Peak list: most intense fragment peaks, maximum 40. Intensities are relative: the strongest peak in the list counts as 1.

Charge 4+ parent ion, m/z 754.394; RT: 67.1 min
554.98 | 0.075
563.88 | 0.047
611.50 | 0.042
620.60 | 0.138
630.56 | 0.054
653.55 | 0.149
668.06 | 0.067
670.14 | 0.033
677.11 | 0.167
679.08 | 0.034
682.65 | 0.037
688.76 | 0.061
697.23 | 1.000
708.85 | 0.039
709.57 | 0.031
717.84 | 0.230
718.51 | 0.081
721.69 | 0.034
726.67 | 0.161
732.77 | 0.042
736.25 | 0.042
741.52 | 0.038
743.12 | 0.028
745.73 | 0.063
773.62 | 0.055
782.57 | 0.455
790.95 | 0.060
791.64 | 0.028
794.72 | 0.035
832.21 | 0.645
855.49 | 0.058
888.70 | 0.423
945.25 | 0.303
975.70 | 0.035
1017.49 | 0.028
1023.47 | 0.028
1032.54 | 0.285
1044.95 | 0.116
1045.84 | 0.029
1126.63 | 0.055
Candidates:
- IKETPDLESIILVEEPSEEM[Oxidation]KELAQK (prob. 90%)
Modified residues: oxidation on M20
Formula: C131H220N30O48S
Intensity explained: 70%
Cleavages seen: 7 of 25
Taxon: Magallana gigas
Residues the ladder does not order: I1-E8, S9-I10, P16-K26
Assigned peaks: b11(2+) 620.60 | y11(2+) 653.55 | b12(2+) 677.11 | y18(3+) 697.23 | b13(2+) 726.67 | y13(2+) 782.57 | b14(2+) 790.95 | y14(2+) 832.21 | b15(2+) 855.49 | y15(2+) 888.70 | y16(2+) 945.25 | y18(2+) 1044.95 | b10 1126.63

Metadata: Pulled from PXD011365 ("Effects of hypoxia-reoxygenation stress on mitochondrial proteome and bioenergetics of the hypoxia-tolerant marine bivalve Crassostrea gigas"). Sample organism: Magallana gigas. Sample details: material: gill mitochondria. Digestion protease: trypsin. Ions fragmented via CID. Fragment m/z values are accurate only to about 0.5.